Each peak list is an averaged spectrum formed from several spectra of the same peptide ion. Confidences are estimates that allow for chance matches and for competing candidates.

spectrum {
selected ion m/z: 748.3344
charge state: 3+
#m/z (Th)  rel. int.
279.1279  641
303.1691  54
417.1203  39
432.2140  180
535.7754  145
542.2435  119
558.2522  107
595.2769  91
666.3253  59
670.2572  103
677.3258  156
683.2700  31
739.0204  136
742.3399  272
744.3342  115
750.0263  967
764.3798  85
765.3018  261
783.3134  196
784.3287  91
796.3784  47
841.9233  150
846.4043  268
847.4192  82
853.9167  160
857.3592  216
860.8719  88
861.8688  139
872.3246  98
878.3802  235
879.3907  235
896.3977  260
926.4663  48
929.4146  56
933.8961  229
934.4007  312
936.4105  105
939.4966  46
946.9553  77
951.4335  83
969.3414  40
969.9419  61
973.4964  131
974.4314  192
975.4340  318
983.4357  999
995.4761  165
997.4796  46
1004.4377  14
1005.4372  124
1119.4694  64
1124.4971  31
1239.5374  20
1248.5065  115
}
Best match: NHEAETTIVEDFDFYEQR
Estimated confidence: near certain
Mods: none
Calculated mass: 2241.9815 Da
Explained intensity: 27%
Stretches of unproven order: N1-T7, Q17-R18
Peak annotations: y2 = 303.1691 | y3 = 432.2140 | y4 = 595.2769 | y5 = 742.3399 | b7-H2O = 765.3018 | b7 = 783.3134 | b7 isotope = 784.3287 | y6 = 857.3592 | b8-H2O = 878.3802 | b8-NH3 = 879.3907 | b8 = 896.3977 | b9 = 995.4761 | y7 = 1004.4377 | y8 = 1119.4694 | b10 = 1124.4971 | b11 = 1239.5374 | y9 = 1248.5065

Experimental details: The origin of the sample is Zea mays. Precursors were fragmented using CID.